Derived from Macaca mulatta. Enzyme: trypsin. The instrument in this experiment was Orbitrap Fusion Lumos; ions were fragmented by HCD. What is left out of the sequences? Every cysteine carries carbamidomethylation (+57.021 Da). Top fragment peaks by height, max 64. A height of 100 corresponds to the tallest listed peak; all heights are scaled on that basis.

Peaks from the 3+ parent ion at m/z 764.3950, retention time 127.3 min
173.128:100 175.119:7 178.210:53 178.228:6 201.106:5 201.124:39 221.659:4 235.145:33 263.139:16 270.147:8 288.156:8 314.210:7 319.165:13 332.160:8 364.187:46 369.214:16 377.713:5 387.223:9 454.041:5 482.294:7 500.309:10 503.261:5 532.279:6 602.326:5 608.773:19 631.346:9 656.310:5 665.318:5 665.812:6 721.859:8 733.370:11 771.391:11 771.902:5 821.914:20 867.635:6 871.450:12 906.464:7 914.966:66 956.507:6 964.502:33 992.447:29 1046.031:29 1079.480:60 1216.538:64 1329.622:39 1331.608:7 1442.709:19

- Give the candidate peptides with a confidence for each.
  SLYVSVTVILHSGSDMVQAER - high

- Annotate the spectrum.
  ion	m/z
y1	175.119
y4	503.261
y5	602.326
y6	733.370
y9	992.447
y10	1079.480
y11	1216.538
y11(2+)	608.773
y12	1329.622
y12(2+)	665.318
y13	1442.709
y13(2+)	721.859
y14(2+)	771.391
y15(2+)	821.914
y16(2+)	871.450
y17(2+)	914.966
y18(2+)	964.502
y19(2+)	1046.031
b2	201.124
b3	364.187
y12-H2O(2+)	656.310
b5-H2O	532.279
b6-H2O	631.346
a2	173.128
int YV-CO	235.145
int YV	263.139
int SVT-H2O	270.147
int SVT	288.156
int TVI	314.210
int VSVT	387.223

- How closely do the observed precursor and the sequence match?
  +0.2 ppm, based on a calculated m/z of 764.3949.

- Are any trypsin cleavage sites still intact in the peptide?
  None.